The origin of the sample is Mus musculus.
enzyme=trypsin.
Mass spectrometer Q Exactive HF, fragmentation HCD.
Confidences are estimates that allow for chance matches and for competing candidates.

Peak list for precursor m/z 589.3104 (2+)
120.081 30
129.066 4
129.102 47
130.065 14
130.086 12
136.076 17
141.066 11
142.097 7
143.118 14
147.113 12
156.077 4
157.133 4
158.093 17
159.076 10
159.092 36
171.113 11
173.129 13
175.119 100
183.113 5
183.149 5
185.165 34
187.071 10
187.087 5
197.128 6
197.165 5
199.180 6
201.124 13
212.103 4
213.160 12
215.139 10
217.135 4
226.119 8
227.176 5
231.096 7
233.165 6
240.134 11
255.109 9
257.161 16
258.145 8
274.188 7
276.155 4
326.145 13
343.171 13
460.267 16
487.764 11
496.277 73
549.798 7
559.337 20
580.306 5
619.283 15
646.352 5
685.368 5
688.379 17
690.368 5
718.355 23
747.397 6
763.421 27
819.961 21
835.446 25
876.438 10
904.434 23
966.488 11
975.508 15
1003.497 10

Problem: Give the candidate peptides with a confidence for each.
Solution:
#1 ADRFEVWVR | near certain

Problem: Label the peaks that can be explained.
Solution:
y1: 175.12
y2: 274.19
y3: 460.27
y4: 559.34
y5: 688.38
y6: 835.45
y7 2+: 496.28
b2: 187.07
b3: 343.17
b5: 619.28
b6: 718.36
b7: 904.43
b8: 1003.50
y1-NH3: 158.09
y2-NH3: 257.16
y7-NH3 2+: 487.76
b3-NH3: 326.15
a2: 159.08
a7: 876.44
a8: 975.51
precursor-H2O 2+: 580.31
F immonium: 120.08
W immonium: 159.09

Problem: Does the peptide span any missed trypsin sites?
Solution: Count: 1. Location: after R3.

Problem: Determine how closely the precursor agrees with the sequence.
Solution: theoretical_mz=589.3093; error=+1.9 ppm.

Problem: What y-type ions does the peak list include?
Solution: y1, y2, y3, y4, y5, y6 and y7.